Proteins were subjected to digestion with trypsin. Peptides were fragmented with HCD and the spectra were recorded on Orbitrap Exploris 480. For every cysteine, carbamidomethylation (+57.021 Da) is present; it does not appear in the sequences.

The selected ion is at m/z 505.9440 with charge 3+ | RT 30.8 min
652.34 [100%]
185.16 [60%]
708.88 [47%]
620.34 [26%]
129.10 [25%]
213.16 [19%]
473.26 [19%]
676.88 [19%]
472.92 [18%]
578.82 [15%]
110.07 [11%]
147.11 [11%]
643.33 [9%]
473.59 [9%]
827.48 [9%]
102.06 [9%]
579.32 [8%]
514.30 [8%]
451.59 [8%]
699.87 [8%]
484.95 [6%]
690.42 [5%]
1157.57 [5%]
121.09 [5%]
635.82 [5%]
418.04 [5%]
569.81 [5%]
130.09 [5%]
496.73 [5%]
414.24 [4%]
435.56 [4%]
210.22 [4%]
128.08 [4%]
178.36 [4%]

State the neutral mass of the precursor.
The expression (m/z − 1.00728) × 3 evaluates to 1514.810 Da.

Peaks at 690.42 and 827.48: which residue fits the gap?
gap=137.06; residue=histidine (H); residue mass=137.06

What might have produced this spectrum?
VLM(+15.99)ESIHKSKAEK - 0.99

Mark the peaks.
102.06 -> immonium E; 110.07 -> immonium H; 129.10 -> y1-H2O; 130.09 -> y1-NH3; 147.11 -> y1; 185.16 -> a2; 213.16 -> b2; 472.92 -> y12^3; 473.26 -> y12^3 13C; 514.30 -> y9^2; 569.81 -> y10-H2O^2; 578.82 -> y10^2; 620.34 -> y11-CH4SO^2; 643.33 -> y11-H2O^2; 652.34 -> y11^2; 676.88 -> y12-CH4SO^2; 690.42 -> y6; 699.87 -> y12-H2O^2; 708.88 -> y12^2; 827.48 -> y7